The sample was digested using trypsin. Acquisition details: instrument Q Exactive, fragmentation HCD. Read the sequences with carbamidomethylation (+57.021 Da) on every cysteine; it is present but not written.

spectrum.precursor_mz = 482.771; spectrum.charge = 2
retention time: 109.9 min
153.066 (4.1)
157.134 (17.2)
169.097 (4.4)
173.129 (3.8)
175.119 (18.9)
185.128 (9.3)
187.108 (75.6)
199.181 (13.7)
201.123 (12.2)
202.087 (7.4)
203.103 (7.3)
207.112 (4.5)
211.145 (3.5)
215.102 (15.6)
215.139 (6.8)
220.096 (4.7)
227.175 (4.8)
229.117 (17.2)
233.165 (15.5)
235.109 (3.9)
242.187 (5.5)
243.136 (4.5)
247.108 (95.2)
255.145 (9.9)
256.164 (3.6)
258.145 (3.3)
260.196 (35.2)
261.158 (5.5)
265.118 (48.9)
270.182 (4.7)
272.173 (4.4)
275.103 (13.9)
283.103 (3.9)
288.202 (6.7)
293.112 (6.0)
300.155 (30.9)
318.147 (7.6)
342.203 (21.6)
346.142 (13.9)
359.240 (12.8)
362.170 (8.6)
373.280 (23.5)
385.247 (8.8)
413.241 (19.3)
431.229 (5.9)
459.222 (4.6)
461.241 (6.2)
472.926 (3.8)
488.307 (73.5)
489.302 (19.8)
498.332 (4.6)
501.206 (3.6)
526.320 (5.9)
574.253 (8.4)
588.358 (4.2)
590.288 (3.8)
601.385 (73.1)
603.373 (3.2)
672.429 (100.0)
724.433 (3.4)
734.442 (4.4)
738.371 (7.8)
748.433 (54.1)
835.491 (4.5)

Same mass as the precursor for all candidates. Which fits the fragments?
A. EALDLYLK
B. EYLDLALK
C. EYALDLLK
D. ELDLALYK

C, peptide EYALDLLK. Matched b and y ions: 2 for A, 4 for B, 7 for C and 2 for D.

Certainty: near certain
What each peak is:
y2-H2O	242.187
y2	260.196
a2	265.118
b2-H2O	275.103
b2	293.112
int. ALD	300.155
int. LDL	342.203
b3-H2O	346.142
y3	373.280
int. ALDL	413.241
b4-H2O	459.222
y4	488.307
b5-H2O	574.253
y5	601.385
y6	672.429
y7	835.491